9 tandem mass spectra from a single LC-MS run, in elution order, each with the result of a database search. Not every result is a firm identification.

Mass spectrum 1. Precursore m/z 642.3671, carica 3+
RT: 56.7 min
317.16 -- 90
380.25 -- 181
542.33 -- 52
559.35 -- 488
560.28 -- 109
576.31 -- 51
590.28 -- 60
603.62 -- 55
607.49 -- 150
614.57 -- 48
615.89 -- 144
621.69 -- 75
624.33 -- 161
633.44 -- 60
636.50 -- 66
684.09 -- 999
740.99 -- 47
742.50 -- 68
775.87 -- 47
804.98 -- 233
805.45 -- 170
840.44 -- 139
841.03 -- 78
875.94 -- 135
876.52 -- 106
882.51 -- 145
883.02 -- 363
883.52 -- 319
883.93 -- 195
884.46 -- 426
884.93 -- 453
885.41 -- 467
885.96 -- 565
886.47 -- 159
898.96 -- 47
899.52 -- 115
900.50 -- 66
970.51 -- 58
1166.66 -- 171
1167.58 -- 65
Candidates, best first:
  [TMTpro]-AAGVRPVAGPADLEAAR 0.99
Modified residues: a TMTpro tag on the N-terminus
Error: -1.1 ppm
Matched intensity: 43%
Backbone bonds with an ion: 9 of 16
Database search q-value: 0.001
Marked peaks: y3 (317.16); b5(2+) (380.25); y5 (559.35); y5 M+1 (560.28); b4 (603.62); precursor-H2O(3+) (636.50); b12(2+) (684.09); b5-NH3 (742.50); y16(2+) (775.87); b14(2+) (804.98); b15(2+) (840.44); b16(2+) (875.94); y9-NH3 (882.51); y9 (899.52); y9 M+1 (900.50); y10 (970.51); y12 (1166.66); y12 M+1 (1167.58)

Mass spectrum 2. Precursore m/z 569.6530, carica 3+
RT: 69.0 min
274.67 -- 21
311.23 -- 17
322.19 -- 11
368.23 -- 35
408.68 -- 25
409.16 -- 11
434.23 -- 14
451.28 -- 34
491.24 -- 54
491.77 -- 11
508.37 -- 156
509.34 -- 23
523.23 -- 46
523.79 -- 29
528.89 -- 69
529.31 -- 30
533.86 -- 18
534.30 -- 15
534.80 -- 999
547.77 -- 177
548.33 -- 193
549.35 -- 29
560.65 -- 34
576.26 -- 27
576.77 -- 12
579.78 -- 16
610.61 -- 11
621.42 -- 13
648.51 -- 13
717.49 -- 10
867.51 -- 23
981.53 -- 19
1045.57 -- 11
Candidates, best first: no confident match

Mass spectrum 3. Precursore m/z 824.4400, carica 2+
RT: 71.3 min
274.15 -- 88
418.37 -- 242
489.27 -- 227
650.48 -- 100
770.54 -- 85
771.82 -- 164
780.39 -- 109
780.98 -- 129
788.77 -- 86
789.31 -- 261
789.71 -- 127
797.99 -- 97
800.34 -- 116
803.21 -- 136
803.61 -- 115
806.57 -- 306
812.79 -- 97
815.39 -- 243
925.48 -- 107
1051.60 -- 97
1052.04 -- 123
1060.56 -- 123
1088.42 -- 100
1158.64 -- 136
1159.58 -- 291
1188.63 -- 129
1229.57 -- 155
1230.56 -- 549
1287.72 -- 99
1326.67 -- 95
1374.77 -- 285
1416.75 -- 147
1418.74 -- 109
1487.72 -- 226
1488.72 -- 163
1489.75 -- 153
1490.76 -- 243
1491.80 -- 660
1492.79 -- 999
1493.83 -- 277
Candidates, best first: unassigned

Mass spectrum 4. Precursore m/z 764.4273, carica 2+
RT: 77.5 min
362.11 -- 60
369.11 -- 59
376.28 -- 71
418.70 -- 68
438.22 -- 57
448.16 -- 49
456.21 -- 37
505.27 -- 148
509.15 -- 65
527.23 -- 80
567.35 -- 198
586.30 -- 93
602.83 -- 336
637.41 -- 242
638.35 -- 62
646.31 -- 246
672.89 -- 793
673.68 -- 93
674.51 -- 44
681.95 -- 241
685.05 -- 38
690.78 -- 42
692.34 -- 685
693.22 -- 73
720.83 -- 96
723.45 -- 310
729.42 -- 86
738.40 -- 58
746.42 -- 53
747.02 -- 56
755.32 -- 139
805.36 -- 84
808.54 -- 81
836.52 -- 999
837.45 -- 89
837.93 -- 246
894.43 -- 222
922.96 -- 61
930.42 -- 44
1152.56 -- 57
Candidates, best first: unidentified

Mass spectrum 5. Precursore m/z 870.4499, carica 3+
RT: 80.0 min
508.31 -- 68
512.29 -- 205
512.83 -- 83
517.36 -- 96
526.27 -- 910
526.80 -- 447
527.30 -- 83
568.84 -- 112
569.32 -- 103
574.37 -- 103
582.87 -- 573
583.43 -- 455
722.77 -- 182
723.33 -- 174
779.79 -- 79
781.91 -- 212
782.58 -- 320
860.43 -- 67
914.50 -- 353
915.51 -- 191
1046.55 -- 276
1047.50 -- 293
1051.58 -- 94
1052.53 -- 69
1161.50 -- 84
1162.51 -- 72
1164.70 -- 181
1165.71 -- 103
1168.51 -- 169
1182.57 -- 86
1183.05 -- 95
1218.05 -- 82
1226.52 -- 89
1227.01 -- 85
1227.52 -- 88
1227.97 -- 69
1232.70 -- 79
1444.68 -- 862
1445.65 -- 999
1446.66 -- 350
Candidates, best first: not identified

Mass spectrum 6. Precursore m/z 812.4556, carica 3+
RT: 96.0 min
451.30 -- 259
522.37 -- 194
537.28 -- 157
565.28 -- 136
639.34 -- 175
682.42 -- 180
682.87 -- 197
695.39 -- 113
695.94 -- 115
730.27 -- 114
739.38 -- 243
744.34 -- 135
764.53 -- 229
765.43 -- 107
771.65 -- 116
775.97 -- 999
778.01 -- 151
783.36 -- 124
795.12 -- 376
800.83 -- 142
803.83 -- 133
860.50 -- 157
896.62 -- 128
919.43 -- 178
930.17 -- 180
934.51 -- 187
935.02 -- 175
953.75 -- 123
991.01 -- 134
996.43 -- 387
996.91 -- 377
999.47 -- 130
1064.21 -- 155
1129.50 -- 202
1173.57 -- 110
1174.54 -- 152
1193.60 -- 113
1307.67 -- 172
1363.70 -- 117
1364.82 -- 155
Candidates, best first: unknown

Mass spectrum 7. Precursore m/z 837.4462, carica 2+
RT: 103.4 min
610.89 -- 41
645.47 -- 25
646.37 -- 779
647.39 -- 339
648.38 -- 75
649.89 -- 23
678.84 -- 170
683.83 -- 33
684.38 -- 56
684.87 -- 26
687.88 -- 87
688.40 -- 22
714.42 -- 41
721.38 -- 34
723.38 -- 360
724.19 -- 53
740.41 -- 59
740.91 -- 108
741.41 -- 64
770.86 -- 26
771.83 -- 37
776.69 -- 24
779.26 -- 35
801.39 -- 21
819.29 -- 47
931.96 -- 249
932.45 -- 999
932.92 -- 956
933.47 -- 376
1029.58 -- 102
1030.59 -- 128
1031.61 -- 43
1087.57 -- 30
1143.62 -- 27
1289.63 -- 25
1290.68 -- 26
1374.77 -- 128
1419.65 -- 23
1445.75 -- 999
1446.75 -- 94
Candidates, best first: none found

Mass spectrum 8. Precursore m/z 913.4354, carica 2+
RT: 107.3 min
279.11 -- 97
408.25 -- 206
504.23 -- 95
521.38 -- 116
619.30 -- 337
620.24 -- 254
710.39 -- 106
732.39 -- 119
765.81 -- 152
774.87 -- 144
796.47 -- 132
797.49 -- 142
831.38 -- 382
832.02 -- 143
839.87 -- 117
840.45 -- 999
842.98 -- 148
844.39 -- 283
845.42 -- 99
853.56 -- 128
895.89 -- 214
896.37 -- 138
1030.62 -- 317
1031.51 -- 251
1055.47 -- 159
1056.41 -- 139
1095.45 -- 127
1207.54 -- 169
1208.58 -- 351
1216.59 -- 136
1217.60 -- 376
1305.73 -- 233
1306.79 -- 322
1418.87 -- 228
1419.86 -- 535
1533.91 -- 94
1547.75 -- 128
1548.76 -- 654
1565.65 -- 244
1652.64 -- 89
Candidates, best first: no peptide assigned

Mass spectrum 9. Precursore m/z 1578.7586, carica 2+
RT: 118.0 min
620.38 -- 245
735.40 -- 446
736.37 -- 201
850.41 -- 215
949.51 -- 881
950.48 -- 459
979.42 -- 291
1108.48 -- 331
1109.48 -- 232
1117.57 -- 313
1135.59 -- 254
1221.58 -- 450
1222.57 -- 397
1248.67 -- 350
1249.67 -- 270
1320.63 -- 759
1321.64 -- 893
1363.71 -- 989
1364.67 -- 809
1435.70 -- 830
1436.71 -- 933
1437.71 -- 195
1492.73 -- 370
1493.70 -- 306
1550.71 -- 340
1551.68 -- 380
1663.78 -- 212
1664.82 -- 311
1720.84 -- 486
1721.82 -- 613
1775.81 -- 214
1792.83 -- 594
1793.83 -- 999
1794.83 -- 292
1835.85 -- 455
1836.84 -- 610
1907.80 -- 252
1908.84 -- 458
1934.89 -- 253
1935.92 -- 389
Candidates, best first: no peptide assigned

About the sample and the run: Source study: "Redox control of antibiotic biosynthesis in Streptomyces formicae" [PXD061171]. This sample is of Streptomyces formicae origin. Sample conditions: material: whole-cell biomass; medium: SFM agar; time: 5 days growth. Proteolysis: trypsin. The mass spectrometer used was Orbitrap Eclipse, with CID as the fragmentation method. Expect fragment mass errors of up to 0.5 m/z.